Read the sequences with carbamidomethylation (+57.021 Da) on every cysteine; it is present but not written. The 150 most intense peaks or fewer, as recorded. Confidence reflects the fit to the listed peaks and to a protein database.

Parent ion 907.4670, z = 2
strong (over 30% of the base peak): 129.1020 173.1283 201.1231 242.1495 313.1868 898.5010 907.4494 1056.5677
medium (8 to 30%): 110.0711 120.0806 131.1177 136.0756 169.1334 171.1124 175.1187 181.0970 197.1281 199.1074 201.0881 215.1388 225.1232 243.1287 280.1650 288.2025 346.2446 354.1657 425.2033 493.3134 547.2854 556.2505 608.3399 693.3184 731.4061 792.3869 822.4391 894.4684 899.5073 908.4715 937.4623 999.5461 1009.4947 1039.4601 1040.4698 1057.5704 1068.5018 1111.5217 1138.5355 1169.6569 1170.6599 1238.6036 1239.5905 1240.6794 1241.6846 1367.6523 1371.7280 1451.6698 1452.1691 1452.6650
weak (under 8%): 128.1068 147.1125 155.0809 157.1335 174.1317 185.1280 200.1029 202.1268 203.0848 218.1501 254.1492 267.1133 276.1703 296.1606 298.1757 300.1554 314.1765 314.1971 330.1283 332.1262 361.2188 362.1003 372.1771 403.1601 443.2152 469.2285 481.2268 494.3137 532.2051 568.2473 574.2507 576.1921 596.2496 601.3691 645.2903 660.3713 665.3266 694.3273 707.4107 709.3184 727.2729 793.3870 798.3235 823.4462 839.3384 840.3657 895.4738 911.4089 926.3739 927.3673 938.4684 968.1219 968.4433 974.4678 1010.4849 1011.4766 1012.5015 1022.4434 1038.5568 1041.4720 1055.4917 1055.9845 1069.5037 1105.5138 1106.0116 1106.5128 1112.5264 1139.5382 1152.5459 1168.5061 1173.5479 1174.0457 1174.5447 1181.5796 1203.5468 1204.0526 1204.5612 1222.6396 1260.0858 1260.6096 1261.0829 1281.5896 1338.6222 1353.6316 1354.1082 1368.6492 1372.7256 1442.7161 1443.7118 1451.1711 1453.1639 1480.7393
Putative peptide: ELEAMALGTPAEAIEIR, 0.99
Modifications: none
Chemical formula: C78H132N20O27S
Bonds covered: 10 of 16
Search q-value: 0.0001
Peaks accounted for: 175.12 = y1; 288.20 = y2; 601.37 = y5; 898.50 = y8; 999.55 = y9; 1056.57 = y10; 1169.66 = y11; 1240.68 = y12; 1371.73 = y13; 372.18 = b3; 443.22 = b4; 574.25 = b5; 645.29 = b6; 1038.56 = y10-H2O; 225.12 = b2-H2O; 354.17 = b3-H2O; 425.20 = b4-H2O; 556.25 = b5-H2O; 215.14 = a2; 242.15 = internal ALG; 332.13 = internal EAM; 899.51 = y8+i; 1057.57 = y10+i; 1170.66 = y11+i; 1241.68 = y12+i; 1372.73 = y13+i

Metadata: Sample source (organism): Mus musculus. The proteins underwent trypsin digestion. Run on Orbitrap Exploris 480, fragmented with HCD.